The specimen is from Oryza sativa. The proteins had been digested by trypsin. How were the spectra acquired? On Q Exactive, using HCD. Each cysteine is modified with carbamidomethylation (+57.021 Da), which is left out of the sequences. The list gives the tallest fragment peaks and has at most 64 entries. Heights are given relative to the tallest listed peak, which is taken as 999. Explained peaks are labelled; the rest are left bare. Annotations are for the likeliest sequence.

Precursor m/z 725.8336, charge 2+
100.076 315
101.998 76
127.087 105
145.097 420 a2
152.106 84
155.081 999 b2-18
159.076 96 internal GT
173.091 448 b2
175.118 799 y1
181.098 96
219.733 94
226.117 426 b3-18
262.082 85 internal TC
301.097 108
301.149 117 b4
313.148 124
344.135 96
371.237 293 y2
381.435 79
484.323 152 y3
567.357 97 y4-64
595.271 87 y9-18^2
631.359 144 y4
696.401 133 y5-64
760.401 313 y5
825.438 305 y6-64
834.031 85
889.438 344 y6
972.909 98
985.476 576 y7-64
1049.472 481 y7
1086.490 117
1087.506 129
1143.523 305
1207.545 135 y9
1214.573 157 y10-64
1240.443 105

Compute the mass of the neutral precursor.
First m/z − 1.00728, then × 2: 1449.653 Da.

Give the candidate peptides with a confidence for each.
ATAGTCEEM[Oxidation]IK[Crotonyl]R (0.90)

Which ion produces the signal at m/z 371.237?
It is y2 at m/z 371.237: the last 2 residues (KR), charge 1+.

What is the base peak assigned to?
m/z 155.081 is due to b2-18, that is, the first 2 residues (AT), charge 1+ after loss of water.